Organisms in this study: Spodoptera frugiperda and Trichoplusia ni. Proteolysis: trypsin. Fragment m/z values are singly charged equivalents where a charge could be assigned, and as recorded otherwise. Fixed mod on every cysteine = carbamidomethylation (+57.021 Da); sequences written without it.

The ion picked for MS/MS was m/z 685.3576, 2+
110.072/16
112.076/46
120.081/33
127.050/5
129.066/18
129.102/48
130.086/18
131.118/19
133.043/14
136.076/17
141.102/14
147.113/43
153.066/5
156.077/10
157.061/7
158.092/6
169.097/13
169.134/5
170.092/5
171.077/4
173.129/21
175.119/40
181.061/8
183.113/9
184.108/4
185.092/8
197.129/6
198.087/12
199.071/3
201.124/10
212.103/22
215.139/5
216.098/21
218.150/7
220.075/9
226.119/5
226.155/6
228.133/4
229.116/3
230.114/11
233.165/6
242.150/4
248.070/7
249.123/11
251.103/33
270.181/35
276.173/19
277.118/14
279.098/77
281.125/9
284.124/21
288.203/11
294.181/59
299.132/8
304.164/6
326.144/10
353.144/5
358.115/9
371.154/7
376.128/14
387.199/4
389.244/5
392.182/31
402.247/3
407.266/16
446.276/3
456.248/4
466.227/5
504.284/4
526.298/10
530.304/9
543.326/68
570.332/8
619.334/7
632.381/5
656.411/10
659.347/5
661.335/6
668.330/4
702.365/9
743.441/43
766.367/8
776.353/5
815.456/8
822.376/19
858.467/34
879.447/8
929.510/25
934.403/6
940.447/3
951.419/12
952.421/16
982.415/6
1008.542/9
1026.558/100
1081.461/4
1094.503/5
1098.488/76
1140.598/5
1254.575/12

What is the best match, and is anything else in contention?
GATNPADSLPGTIR (0.99)

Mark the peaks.
129.066 is b2, 158.092 is y1-NH3, 175.119 is y1, 212.103 is b3-H2O, 230.114 is b3, 284.124 is int. PAD, 288.203 is y2, 326.144 is b4-H2O, 371.154 is int. PADS, 446.276 is y4, 456.248 is y9-H2O^2, 526.298 is y5-NH3, 543.326 is y5, 656.411 is y6, 743.441 is y7, 858.467 is y8, 929.510 is y9, 1008.542 is y10-H2O, 1026.558 is y10, 1140.598 is y11

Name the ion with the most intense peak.
m/z: 1026.558 | Ion: y10 | Description: the last 10 residues (PADSLPGTIR), charge 1+

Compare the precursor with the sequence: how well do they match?
We calculate m/z 685.3571, so the error is +0.7 ppm.

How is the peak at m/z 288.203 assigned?
That's y2 at m/z 288.203, in other words the last 2 residues (IR), charge 1+.

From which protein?
Nucleoside diphosphate kinase (LOC118262857, A0A9R0CV83, Spodoptera frugiperda), residues 116 to 129 (not unique: other genes encoding it, 2).